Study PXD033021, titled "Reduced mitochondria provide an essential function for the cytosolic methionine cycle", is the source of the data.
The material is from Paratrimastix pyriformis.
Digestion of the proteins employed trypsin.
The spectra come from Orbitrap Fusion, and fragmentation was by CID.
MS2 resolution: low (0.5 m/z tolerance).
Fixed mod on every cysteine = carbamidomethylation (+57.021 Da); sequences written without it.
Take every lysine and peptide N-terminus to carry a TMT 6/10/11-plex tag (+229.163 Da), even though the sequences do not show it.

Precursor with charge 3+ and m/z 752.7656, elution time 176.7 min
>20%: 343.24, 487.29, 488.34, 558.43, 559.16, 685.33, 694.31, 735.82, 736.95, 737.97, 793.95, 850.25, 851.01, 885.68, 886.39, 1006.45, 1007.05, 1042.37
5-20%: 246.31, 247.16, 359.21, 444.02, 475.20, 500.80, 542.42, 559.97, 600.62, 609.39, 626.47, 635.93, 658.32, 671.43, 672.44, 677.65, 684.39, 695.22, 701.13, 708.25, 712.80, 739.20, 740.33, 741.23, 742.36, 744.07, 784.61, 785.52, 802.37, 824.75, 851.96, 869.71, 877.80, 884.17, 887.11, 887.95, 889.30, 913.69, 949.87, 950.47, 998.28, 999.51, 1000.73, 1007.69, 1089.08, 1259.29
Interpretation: LPGELFLSEQELIAQLAR
Estimated confidence: 0.99
Chemical formula: C100[13C]4H171N24[15N]O30
Monoisotopic mass: 2255.2728 Da
Precursor error: +1.0 ppm
Protein match: Ubiquitin carboxyl-terminal hydrolase 7 (PAPYR_10420, A0ABQ8UAX6)
Organism: Paratrimastix pyriformis
Observed mass: 2255.275 Da
Peak assignments:
246.31,y2
359.21,y3
487.29,y4
558.43,y5
671.43,y6
913.69,y8
343.24,b1
626.47,b4
886.39,b6
736.95,b11++
850.25,b13++
885.68,b14++
1006.45,b16++